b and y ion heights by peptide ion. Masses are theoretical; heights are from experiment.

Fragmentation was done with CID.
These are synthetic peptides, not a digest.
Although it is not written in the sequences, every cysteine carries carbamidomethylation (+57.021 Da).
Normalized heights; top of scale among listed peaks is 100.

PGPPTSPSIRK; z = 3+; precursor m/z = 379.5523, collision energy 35
<peaks>
147.11 / 2 [y1]
152.11 / 1 [y2^2+]
155.08 / 14 [b2]
252.13 / 3 [b3]
252.17 / 3 [y4^2+]
300.70 / 100 [y5^2+]
303.21 / 3 [y2]
344.21 / 22 [y6^2+]
349.19 / 5 [b4]
394.73 / 2 [y7^2+]
416.30 / 7 [y3]
443.26 / 18 [y8^2+]
450.23 / 6 [b5]
491.79 / 69 [y9^2+]
495.77 / 5 [b10^2+]
503.33 / 19 [y4]
520.30 / 47 [y10^2+]
537.27 / 18 [b6]
600.38 / 31 [y5]
634.32 / 1 [b7]
687.41 / 3 [y6]
721.35 / 1 [b8]
788.46 / 1 [y7]
834.44 / 1 [b9]
885.52 / 2 [y8]
</peaks>

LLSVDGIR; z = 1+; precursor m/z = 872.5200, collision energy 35
<peaks>
288.20 / 2 [y2]
314.21 / 3 [b3]
345.22 / 100 [y3]
413.28 / 1 [b4]
460.25 / 4 [y4]
528.30 / 1 [b5]
559.32 / 2 [y5]
585.32 / 6 [b6]
646.35 / 9 [y6]
698.41 / 6 [b7]
759.44 / 78 [y7]
</peaks>

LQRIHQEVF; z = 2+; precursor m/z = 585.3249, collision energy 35
<peaks>
166.09 / 1 [y1]
242.15 / 1 [b2]
256.17 / 1 [b4^2+]
265.15 / 2 [y2]
324.70 / 1 [b5^2+]
330.16 / 1 [y5^2+]
388.73 / 7 [b6^2+]
394.20 / 1 [y3]
398.25 / 3 [b3]
453.25 / 61 [b7^2+]
464.75 / 1 [y7^2+]
502.79 / 100 [b8^2+]
511.34 / 7 [b4]
522.26 / 3 [y4]
528.78 / 1 [y8^2+]
648.39 / 16 [b5]
659.31 / 4 [y5]
772.40 / 1 [y6]
776.45 / 6 [b6]
905.50 / 4 [b7]
928.50 / 2 [y7]
1004.56 / 1 [b8]
1056.56 / 1 [y8]
</peaks>